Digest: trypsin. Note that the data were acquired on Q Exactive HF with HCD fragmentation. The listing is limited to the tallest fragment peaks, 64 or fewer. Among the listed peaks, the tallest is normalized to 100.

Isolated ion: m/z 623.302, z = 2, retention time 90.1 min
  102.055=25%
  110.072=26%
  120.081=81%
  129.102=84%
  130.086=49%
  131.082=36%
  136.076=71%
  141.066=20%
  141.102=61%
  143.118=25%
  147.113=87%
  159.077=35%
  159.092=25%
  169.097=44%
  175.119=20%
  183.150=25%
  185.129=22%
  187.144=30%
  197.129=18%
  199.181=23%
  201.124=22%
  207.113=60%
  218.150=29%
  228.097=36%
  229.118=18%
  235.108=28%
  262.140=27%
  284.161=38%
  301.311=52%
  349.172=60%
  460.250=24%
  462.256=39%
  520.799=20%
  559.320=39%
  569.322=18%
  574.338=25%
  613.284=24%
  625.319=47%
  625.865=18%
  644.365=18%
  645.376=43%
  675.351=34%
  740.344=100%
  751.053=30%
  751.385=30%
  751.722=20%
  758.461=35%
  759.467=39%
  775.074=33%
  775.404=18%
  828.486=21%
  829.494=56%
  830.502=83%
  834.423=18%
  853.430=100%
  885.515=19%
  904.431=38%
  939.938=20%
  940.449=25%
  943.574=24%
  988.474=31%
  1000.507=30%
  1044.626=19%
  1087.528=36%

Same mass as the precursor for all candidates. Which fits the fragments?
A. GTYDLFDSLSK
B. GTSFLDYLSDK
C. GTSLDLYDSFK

Result: B, GTSFLDYLSDK. b and y ions with a match: 3 for A, 10 for B and 4 for C.

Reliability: near certain, 99%
Marked peaks: 120.081 is imm F, 129.102 is y1-H2O, 130.086 is y1-NH3, 131.082 is a2, 136.076 is imm Y, 141.066 is b2-H2O, 147.113 is y1, 159.077 is b2, 228.097 is b3-H2O, 262.140 is y2, 349.172 is y3, 462.256 is y4, 625.319 is y5, 740.344 is y6, 853.430 is y7, 1000.507 is y8, 1087.528 is y9